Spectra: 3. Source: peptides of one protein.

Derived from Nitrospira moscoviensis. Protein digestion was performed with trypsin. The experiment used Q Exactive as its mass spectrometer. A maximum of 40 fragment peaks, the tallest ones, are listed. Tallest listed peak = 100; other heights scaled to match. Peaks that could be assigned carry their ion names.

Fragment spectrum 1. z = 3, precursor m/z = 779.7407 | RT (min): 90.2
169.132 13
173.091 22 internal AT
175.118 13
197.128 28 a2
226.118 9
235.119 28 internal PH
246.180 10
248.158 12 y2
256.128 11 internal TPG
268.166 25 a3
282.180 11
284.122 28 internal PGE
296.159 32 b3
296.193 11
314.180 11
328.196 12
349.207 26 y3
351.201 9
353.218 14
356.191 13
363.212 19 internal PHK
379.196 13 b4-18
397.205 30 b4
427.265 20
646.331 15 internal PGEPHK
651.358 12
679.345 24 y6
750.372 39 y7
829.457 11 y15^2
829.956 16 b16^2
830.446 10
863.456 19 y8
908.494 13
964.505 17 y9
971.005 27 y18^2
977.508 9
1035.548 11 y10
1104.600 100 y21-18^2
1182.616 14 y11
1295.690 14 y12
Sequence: (-17.03)-QLATPGEPHKLFATLAGSWTTK - firm, 99%

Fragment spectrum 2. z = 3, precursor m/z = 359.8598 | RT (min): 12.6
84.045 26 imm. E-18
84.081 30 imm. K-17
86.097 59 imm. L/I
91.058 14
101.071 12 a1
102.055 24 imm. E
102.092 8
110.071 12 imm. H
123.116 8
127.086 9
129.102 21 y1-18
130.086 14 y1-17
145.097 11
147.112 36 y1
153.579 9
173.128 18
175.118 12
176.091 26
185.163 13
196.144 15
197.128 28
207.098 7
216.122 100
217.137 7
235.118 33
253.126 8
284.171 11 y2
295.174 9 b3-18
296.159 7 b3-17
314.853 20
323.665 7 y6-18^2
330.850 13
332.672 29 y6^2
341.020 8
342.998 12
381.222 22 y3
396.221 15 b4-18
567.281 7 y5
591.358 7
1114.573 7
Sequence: QLATPGEPHK - firm, 99%

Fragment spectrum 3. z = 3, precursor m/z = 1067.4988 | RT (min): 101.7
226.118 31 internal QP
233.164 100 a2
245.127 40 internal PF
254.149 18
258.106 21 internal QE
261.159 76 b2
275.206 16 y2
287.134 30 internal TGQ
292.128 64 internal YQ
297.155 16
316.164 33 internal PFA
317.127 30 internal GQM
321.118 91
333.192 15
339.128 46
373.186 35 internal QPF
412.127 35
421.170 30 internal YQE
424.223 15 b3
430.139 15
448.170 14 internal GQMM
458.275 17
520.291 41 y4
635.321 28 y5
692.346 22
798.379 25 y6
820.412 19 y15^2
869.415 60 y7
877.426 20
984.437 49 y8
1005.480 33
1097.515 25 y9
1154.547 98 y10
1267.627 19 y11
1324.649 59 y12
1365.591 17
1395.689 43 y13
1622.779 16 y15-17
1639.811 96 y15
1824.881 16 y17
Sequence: FLYQEFTGQMMGQPFAGIGIDAYDNMKK - firm, 99%

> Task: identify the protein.
DUF1579 domain-containing protein (NITMOv2_0449, A0A0K2G7H0).

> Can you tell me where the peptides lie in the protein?
QLATPGEPHK (42-51), QLATPGEPHKLFATLAGSWTTK (42-63), FLYQEFTGQMMGQPFAGIGIDAYDNMKK (91-118).

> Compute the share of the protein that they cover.
50 out of 203 residues (25%).